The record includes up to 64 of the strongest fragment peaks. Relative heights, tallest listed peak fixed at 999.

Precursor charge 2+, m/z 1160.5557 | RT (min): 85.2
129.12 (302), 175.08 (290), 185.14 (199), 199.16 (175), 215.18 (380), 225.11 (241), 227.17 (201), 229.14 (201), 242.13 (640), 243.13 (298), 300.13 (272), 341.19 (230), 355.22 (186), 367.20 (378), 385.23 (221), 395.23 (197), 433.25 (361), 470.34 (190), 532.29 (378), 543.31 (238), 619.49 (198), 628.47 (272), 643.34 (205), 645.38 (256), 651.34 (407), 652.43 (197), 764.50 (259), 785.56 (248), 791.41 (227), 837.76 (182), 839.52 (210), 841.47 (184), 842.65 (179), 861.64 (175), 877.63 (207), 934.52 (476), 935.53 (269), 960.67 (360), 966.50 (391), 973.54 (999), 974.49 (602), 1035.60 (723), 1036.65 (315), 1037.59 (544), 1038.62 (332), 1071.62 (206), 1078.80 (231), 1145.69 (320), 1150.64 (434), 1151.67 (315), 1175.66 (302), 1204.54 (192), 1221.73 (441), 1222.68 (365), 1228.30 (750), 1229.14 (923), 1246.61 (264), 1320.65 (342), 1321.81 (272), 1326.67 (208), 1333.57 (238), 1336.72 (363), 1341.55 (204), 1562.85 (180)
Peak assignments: y1 +R = 175.08, y5 = 619.49, y8 +PQE = 973.54, y10 +CV = 1175.66, y11 +A = 1246.61, y12 +S = 1333.57, b6 = 645.38, b11 = 1145.69, b8-H2O = 841.47, a2 = 129.12, y3 or b4 = 433.25, y4 or b5 = 532.29, y8 isotope = 974.49
Sequences that fit:
1) GVFEVIVDQSACVPQESVEER (good)
PTMs: none
Share of listed intensity explained: 23%
Bonds covered: 7 of 20
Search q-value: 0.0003
Order not shown by the fragments: G1-I6, V7-Q9, C12-V13, P14-E16, S17-E20

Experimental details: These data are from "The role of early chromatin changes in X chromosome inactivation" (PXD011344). Sampled organism(s): Mus musculus. Sample conditions: strain: TX1072 female embryonic stem cell line or derived clone; material: embryonic stem cell nuclear extract; extract: anti-FLAG immunoprecipitation, on-bead digest. Cleavage enzyme: trypsin. The measurements used Orbitrap Fusion as the mass spectrometer and HCD for fragmentation. The fragment scans are low resolution (about ±0.5 m/z).